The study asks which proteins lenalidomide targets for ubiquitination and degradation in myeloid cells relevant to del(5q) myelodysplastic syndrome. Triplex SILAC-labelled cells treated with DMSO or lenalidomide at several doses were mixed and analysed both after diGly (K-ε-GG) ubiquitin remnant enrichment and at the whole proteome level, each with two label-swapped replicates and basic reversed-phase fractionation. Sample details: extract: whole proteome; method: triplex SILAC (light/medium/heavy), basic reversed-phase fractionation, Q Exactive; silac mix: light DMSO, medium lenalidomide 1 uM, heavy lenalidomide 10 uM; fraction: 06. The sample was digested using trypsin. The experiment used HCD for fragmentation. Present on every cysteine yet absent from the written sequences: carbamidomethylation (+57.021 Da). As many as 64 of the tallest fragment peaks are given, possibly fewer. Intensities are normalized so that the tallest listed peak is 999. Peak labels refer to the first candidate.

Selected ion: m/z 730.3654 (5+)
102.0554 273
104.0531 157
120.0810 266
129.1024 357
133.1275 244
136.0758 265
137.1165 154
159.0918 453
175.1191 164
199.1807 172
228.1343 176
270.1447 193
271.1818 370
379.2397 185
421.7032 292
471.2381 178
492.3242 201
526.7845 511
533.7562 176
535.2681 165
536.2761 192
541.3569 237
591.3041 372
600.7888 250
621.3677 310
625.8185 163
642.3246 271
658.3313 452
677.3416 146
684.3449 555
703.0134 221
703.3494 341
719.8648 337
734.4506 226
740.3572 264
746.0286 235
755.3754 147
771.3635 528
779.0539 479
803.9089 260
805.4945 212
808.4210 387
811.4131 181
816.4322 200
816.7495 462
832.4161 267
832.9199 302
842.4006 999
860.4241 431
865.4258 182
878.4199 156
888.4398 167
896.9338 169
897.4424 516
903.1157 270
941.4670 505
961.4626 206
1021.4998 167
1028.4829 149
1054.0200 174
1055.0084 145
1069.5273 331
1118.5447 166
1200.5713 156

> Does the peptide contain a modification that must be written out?
No modification to report.

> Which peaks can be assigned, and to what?
* 175.1191 = y1
* 541.3569 = y4
* 271.1818 = y4++
* 526.7845 = y9++
* 591.3041 = y10++
* 684.3449 = y11++
* 719.8648 = y12++
* 755.3754 = y13++
* 803.9089 = y14++
* 536.2761 = y14+++
* 832.4161 = y15++
* 896.9338 = y16++
* 961.4626 = y17++
* 1054.0200 = y19++
* 703.0134 = y19+++
* 1118.5447 = y20++
* 746.0286 = y20+++
* 779.0539 = y21+++
* 816.7495 = y22+++
* 860.4241 = y23+++
* 903.1157 = y24+++
* 642.3246 = b6
* 771.3635 = b7
* 842.4006 = b8
* 421.7032 = b8++
* 941.4670 = b9
* 471.2381 = b9++
* 1069.5273 = b10
* 535.2681 = b10++
* 1200.5713 = b11
* 600.7888 = b11++
* 1021.4998 = b19++
* 228.1343 = internal VQ
* 102.0554 = immonium E
* 104.0531 = immonium M
* 159.0918 = immonium W
* 703.3494 = y19+++ iso1
* 832.9199 = y15++ iso1

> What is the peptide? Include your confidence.
ARGDLEEAVQMLVEGKEEGPAAWEGPNQDLPRR [confident, 99%]

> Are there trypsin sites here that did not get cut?
The count is 3, after R2, K16 and R32.

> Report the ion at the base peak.
The peak at m/z 842.4006 is assigned to b8, which represents the first 8 residues (ARGDLEEA), charge 1+.